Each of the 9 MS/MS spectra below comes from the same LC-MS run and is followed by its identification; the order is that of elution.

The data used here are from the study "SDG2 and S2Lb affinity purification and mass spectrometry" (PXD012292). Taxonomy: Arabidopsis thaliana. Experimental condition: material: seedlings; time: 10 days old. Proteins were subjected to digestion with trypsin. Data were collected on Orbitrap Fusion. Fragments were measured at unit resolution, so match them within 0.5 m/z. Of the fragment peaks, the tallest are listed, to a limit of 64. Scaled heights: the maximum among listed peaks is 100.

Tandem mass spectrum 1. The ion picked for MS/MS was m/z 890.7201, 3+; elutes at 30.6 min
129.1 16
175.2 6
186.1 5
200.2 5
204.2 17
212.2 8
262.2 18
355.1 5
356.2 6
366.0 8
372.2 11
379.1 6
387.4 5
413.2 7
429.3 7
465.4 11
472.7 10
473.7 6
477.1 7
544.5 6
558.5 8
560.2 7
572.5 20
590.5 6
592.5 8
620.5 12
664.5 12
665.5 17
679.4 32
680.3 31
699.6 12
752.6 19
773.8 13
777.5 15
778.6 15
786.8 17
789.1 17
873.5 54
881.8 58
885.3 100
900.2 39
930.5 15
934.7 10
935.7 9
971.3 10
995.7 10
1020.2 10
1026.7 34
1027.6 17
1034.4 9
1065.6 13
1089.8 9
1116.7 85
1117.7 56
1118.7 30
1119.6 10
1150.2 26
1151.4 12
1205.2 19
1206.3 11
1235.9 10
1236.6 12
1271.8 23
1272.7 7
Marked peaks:
- y1, 175.2
- y2, 262.2
- y7, 930.5
- y17^2, 1026.7
- y19^2, 1150.2
- y21^2, 1235.9
- y22^2, 1271.8
- b2, 200.2
- b3^2, 129.1
- b4, 372.2
- b12^2, 620.5
- b17^2, 934.7
- b21^2, 1205.2
- b4-NH3, 355.1
- y12^2 or b14^2, 773.8
ID: KAGDSC(cam)PTAVHDFC(cam)GHQTYFESR
Assignment confidence: very high, 99%
Runners-up: none close
Calculated mass: 2669.1387 Da
Bond coverage: 10 of 22

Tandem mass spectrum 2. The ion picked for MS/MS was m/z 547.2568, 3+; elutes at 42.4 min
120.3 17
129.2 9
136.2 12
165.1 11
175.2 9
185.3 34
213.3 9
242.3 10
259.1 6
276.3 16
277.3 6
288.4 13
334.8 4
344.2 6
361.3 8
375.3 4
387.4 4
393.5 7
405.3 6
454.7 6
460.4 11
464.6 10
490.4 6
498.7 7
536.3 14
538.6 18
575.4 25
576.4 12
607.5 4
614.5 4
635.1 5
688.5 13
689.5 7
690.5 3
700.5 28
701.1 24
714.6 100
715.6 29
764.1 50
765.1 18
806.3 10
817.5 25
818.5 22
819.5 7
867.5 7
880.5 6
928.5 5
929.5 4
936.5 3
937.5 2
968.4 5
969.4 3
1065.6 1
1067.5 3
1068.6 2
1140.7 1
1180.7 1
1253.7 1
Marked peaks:
- y1, 175.2
- y2, 361.3
- y3, 460.4
- y4, 575.4
- y4^2, 288.4
- y6, 867.5
- y10^2, 714.6
- y11^2, 764.1
- b2, 213.3
- b6^2, 387.4
- b7, 936.5
- b8, 1065.6
- b9, 1180.7
- y2-NH3, 344.2
- a2, 185.3
- Y immonium, 136.2
- y4+i, 576.4
- b7+i, 937.5
ID: LVC(cam)REDYEDVWR
Assignment confidence: very high, 99%
Runners-up: none close
Calculated mass: 1638.7460 Da
Bond coverage: 8 of 11

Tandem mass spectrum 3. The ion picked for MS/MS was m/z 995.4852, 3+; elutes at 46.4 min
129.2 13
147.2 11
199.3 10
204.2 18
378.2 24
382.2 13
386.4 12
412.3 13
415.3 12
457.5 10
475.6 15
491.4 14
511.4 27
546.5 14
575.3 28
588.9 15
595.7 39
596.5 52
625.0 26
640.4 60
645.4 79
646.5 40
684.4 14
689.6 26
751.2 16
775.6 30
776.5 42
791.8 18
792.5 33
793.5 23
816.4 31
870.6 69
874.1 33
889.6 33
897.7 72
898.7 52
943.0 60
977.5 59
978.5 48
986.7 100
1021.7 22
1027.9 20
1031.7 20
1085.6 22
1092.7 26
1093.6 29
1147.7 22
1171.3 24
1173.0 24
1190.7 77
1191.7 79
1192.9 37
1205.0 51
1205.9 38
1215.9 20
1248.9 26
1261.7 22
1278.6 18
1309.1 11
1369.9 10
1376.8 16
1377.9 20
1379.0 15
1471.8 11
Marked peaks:
- y1, 147.2
- y3, 378.2
- y4, 491.4
- y6, 645.4
- y7, 792.5
- y10, 1093.6
- y11, 1190.7
- y12, 1261.7
- y13, 1376.8
- y24^2, 1173.0
- b4, 415.3
- b6, 640.4
- b10, 1021.7
- b10^2, 511.4
- b11, 1092.7
- b12^2, 575.3
- b13^2, 625.0
- b14^2, 689.6
- b19^2, 897.7
- y1-H2O, 129.2
- b22-H2O^2, 1031.7
- y6+i, 646.5
ID: SRGNPQPVNAAGVESGSDAPTSLM(ox)PGLC(cam)AK
Assignment confidence: high, 90%
Runners-up: none close
Calculated mass: 2983.4128 Da
Bond coverage: 16 of 29

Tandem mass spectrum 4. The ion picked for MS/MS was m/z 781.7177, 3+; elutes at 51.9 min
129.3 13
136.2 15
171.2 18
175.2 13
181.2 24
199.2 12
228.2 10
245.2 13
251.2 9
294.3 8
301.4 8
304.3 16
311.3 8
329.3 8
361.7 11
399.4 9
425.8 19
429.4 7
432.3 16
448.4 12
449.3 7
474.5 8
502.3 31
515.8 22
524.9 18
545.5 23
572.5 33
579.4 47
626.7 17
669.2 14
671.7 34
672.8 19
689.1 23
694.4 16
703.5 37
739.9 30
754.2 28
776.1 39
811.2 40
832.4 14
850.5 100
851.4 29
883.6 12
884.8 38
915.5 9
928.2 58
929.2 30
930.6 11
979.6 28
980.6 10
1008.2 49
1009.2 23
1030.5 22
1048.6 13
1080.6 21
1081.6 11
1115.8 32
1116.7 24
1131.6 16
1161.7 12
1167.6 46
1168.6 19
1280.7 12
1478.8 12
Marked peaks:
- y1, 175.2
- y5, 579.4
- y6, 694.4
- y12^2, 669.2
- y14^2, 754.2
- y15^2, 811.2
- y16^2, 884.8
- y17^2, 928.2
- y18^2, 1008.2
- y21^2, 1115.8
- b2, 171.2
- b3, 228.2
- b4, 329.3
- prec-H2O^3, 776.1
- Y immonium, 136.2
ID: IGGTC(cam)SFNGLATQTIKDPSYGR
Assignment confidence: very high, 99%
Runners-up: none close
Calculated mass: 2342.1325 Da
Bond coverage: 12 of 21

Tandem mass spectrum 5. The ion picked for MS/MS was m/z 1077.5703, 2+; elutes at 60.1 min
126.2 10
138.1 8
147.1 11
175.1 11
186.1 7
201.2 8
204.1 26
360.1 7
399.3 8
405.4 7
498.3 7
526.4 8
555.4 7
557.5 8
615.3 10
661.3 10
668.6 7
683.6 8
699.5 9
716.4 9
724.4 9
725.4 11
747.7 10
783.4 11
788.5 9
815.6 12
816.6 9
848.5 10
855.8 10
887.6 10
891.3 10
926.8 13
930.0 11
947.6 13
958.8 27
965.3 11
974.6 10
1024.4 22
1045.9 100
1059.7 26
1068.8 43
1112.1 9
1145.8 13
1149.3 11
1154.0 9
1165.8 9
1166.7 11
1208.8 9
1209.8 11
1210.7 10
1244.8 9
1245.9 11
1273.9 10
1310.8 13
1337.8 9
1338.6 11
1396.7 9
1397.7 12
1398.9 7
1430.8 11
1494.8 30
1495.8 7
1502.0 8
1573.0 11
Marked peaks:
- y1, 175.1
- y7, 788.5
- y8, 887.6
- y9, 974.6
- y14, 1430.8
- y15, 1502.0
- y16, 1573.0
- y17^2, 855.8
- y18^2, 891.3
- y19^2, 947.6
- b7, 724.4
- a8, 783.4
- prec-H2O^2, 1068.8
ID: LM(ox)LAHAASAQGISVVEQVTGR
Assignment confidence: high, 90%
Runners-up: none close
Calculated mass: 2153.1263 Da
Bond coverage: 10 of 20

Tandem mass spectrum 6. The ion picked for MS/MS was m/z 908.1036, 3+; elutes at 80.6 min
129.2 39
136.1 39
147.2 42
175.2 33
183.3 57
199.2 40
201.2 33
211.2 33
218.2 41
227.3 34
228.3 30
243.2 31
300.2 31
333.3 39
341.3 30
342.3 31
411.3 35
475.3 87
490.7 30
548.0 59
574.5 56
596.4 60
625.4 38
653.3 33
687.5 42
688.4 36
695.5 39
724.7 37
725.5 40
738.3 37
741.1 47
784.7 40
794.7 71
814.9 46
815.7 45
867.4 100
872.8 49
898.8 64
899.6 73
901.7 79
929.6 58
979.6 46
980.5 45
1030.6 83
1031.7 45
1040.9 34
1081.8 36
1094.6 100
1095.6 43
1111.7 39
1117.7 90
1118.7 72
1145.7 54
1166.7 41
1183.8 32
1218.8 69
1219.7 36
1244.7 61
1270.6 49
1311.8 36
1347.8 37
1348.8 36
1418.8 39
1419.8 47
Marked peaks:
- y1, 147.2
- y2, 218.2
- y3, 333.3
- y5, 475.3
- y6, 574.5
- y7, 687.5
- y9, 929.6
- y10, 1030.6
- y11, 1117.7
- y12, 1218.8
- y13, 1347.8
- y14, 1418.8
- y16^2, 814.9
- b6, 738.3
- b7, 867.4
- b8^2, 490.7
- b9, 1094.6
- b2-H2O, 199.2
- y10+i, 1031.7
- b9+i, 1095.6
- y11+i, 1118.7
- y12+i, 1219.7
- y13+i, 1348.8
ID: TDC(cam)TM(ox)LEINPLAETSTNQLVAADAK
Assignment confidence: very high, 99%
Runners-up: none close
Calculated mass: 2721.2837 Da
Bond coverage: 16 of 24

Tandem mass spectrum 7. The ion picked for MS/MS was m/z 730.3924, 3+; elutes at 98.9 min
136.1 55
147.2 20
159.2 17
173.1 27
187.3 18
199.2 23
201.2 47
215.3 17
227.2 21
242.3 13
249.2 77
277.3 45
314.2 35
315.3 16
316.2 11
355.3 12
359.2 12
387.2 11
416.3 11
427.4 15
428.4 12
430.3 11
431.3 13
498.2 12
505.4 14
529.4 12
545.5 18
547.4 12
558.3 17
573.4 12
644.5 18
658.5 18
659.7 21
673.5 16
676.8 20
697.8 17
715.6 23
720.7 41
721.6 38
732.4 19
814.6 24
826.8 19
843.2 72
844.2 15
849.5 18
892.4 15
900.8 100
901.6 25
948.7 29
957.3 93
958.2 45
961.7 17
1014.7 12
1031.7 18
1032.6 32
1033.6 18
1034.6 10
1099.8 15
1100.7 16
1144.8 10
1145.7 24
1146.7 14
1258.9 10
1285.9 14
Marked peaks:
- y1, 147.2
- y3, 416.3
- y4, 529.4
- y5, 644.5
- y9, 1099.8
- y11, 1285.9
- y14^2, 814.6
- y15^2, 843.2
- y16^2, 900.8
- y17^2, 957.3
- b2, 277.3
- b4, 505.4
- a2, 249.2
- Y immonium, 136.1
ID: YIIDGPNMSVNDIIDILRK
Assignment confidence: very high, 99%
Runners-up: none close
Calculated mass: 2188.1562 Da
Bond coverage: 10 of 18

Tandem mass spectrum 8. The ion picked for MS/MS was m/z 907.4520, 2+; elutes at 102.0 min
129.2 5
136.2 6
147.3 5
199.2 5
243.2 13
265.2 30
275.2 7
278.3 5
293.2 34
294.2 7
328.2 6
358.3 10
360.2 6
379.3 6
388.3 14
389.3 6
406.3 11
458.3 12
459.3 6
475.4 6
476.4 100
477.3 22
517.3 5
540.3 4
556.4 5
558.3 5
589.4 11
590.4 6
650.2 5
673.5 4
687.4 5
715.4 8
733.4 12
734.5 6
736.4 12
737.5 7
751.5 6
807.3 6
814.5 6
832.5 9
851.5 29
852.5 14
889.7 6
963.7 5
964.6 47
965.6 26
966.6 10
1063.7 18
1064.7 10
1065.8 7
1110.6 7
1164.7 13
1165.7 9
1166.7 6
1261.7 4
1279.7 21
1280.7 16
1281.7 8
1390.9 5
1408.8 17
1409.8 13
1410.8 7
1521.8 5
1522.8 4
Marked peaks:
- y1, 147.3
- y2, 278.3
- y3, 379.3
- y4, 476.4
- y5, 589.4
- y6, 736.4
- y7, 851.5
- y8, 964.6
- y9, 1063.7
- y10, 1164.7
- y11, 1279.7
- y12, 1408.8
- y13, 1521.8
- b2, 293.2
- b3, 406.3
- b5, 650.2
- b6, 751.5
- b8, 963.7
- y1-H2O, 129.2
- y4-H2O, 458.3
- y11-H2O, 1261.7
- y12-H2O, 1390.9
- b2-H2O, 275.2
- b3-H2O, 388.3
- b4-H2O, 517.3
- b6-H2O, 733.4
- b7-H2O, 832.5
- a2, 265.2
- Y immonium, 136.2
- y4+i, 477.3
- b6-H2O+i, 734.5
- y7+i, 852.5
- y8+i, 965.6
- y9+i, 1064.7
- y10+i, 1165.7
- y11+i, 1280.7
- y12+i, 1409.8
- y13+i, 1522.8
ID: EYLEDTVIDFIPTMK
Assignment confidence: very high, 99%
Runners-up: none close
Calculated mass: 1812.8856 Da
Bond coverage: 13 of 14

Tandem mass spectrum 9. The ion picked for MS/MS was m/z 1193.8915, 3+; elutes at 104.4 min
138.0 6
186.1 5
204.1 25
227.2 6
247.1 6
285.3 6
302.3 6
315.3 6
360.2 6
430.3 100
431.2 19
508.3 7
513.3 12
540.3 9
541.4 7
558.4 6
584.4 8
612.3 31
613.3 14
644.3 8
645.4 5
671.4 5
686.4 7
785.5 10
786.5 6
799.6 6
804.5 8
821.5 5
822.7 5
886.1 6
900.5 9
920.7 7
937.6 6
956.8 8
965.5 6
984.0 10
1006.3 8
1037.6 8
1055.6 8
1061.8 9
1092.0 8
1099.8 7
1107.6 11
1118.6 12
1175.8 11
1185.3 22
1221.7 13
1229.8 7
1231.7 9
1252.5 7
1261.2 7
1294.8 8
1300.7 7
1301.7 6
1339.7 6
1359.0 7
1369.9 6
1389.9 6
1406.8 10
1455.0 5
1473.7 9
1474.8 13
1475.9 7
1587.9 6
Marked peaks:
- y2, 204.1
- y4, 430.3
- y6, 644.3
- y11, 1221.7
- y14^2, 785.5
- b2, 285.3
- b4, 513.3
- b5, 612.3
- b8, 937.6
- b10, 1107.6
- b12, 1406.8
- b17^2, 1006.3
- y2-H2O, 186.1
- y3-H2O, 315.3
- y8-NH3, 900.5
- b22-H2O^2, 1294.8
- a5, 584.4
- b16^2 or y17^2, 956.8
- y4+i, 431.2
- b5+i, 613.3
ID: FHDLVPIDGLWIDM(ox)NEVSNFC(cam)SGLC(cam)TIPEGK
Assignment confidence: very high, 99%
Runners-up: none close
Calculated mass: 3578.6520 Da
Bond coverage: 11 of 30